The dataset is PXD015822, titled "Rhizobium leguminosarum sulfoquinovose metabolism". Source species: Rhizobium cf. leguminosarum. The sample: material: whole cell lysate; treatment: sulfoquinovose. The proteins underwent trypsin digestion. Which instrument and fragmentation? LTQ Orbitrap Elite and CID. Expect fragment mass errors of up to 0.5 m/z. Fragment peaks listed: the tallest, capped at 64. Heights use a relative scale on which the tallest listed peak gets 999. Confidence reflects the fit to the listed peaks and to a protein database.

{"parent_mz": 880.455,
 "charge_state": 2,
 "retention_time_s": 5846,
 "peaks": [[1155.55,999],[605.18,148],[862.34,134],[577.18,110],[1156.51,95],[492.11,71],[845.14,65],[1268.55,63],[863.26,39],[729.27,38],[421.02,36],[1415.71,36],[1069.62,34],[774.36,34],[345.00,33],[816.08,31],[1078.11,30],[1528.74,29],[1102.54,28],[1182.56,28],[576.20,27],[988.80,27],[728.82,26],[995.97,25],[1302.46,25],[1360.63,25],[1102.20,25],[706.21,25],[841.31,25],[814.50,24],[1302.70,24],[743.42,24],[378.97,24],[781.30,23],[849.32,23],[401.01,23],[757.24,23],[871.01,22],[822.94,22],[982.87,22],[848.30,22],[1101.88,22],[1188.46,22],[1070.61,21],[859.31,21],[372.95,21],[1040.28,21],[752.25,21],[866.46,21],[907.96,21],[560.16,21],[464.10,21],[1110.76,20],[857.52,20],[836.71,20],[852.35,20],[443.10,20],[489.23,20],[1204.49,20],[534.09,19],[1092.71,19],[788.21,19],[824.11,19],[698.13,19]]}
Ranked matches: {"LAC[+57.0215]FIPEDADAVLLGR": "99%"}
Modifications: carbamidomethylation on C3 | Molecular formula: C78H126N20O24S | Theoretical neutral mass: 1758.8975 Da | Matched intensity: 53% | Backbone bonds with an ion: 6 of 15 | Order not fixed by the main ion series: L1-F4, P6-D8, D10-V12, G15-R16
What each peak is:
m/z 464.10: a4
m/z 492.11: b4
m/z 577.18: a5
m/z 605.18: b5
m/z 743.42: y7
m/z 814.50: y8
m/z 1040.28: y10-18
m/z 1155.55: y11
m/z 1156.51: y11 13C
m/z 1268.55: y12
m/z 1302.46: b12
m/z 1528.74: b14